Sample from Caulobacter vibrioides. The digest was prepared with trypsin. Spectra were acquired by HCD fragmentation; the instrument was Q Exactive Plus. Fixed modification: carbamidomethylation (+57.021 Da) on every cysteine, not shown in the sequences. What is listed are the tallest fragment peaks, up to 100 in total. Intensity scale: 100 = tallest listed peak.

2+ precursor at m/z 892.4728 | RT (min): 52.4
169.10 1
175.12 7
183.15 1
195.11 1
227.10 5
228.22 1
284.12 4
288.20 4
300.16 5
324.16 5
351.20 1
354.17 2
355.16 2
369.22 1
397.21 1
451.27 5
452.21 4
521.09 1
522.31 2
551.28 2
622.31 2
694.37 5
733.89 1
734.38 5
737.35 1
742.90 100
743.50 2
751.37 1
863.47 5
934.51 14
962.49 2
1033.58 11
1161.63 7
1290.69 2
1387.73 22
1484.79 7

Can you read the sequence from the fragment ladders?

The neutral mass is 1782.931 Da for the 2+ precursor at m/z 892.4728.

Take water plus a proton (19.018) as the start and read the y series from the C-terminus:
y1 175.12: +156.10 = R
y2 288.20: +113.08 = L/I
y3 451.27: +163.07 = Y
y4 522.31: +71.04 = A
y(n) 863.47: +341.16 = an unassigned stretch
y(n) 934.51: +71.04 = A
y(n) 1033.58: +99.07 = V
y(n) 1161.63: +128.05 = Q
y(n) 1290.69: +129.06 = E
y(n) 1387.73: +97.04 = P
y(n) 1484.79: +97.06 = P
Between the last y ion and the whole peptide (MH+): 299.15 = a gap that fits L/I + W (order open)

Reading from the N-terminal end, the b series starts at a proton (1.007):
b(n) 300.16: +299.15 = a gap that fits L/I + W (order open)
b(n) 397.21: +97.05 = P
b(n) 751.37: +354.16 = an unassigned stretch

Reading, N- to C-terminus: {299.15}PPEQVA{341.16}AYLR (unresolved stretches are given as masses). Mass does not tell L from I, so L stands for either.

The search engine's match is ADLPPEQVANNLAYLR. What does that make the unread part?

299.15 = ADL (calculated 299.148)
341.16 = NNL (calculated 341.170)
The whole peptide comes to 1782.926 Da, against 1782.931 measured.

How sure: firm
Identified fragments:
- y1, 175.12
- internal PP, 195.11
- internal PE, 227.10
- y2, 288.20
- b3, 300.16
- internal PPE, 324.16
- internal PEQ, 355.16
- a4, 369.22
- b4, 397.21
- y3, 451.27
- internal PPEQ, 452.21
- y4, 522.31
- internal PPEQV, 551.28
- y12^2, 694.37
- y13-18^2, 733.89
- y13-17^2, 734.38
- y13^2, 742.90
- b7, 751.37
- y7, 863.47
- y8, 934.51
- y9, 1033.58
- y10, 1161.63
- y11, 1290.69
- y12, 1387.73
- y13, 1484.79